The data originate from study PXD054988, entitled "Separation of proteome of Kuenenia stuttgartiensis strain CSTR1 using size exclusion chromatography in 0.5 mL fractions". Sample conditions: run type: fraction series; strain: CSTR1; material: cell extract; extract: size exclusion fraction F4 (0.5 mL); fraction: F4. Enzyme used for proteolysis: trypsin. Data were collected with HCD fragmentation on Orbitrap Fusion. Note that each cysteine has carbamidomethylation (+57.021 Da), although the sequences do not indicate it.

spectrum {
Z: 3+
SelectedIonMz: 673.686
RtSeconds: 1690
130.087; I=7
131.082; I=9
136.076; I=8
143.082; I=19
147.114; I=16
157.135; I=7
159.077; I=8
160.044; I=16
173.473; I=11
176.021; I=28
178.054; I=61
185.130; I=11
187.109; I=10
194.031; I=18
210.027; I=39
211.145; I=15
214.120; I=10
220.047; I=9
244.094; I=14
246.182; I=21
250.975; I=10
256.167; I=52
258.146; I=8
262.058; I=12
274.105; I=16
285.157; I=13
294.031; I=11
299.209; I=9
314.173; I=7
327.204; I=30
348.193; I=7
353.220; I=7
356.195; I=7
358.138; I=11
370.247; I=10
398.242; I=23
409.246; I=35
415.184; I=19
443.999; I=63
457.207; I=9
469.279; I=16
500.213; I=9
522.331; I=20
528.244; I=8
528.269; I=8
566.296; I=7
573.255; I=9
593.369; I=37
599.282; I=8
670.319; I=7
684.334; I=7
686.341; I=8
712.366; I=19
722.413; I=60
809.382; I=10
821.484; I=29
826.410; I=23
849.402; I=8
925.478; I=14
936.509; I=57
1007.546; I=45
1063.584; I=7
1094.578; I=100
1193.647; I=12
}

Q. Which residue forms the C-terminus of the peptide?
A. Residue: lysine (K).

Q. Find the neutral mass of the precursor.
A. 2018.036 Da, i.e. (m/z − 1.00728) × 3.

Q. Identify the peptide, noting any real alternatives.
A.
1. AALAAANENVSADVEALYVK, 99%

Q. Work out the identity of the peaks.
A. 147.114 -> y1 | 246.182 -> y2 | 409.246 -> y3 | 522.331 -> y4 | 593.369 -> y5 | 722.413 -> y6 | 821.484 -> y7 | 936.509 -> y8 | 1007.546 -> y9 | 1094.578 -> y10 | 1193.647 -> y11 | 143.082 -> b2 | 256.167 -> b3 | 327.204 -> b4 | 398.242 -> b5 | 469.279 -> b6 | 712.366 -> b8 | 826.410 -> b9 | 925.478 -> b10 | 130.087 -> y1-NH3 | 566.296 -> b7-NH3 | 809.382 -> b9-NH3 | 299.209 -> a4 | 370.247 -> a5 | 131.082 -> int(SA-CO) | 157.135 -> int(AL-CO) | 159.077 -> int(SA) | 185.130 -> int(AL) | 187.109 -> int(VS) | 214.120 -> int(NV) | 244.094 -> int(NE) | 258.146 -> int(VSA) | 274.105 -> int(SAD) | 314.173 -> int(EAL) | 348.193 -> int(ALY) | 358.138 -> int(NEN) | 415.184 -> int(ADVE) | 457.207 -> int(NENV) | 136.076 -> imm(Y)

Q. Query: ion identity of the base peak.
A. It is y10 at m/z 1094.578: the last 10 residues (SADVEALYVK), charge 1+.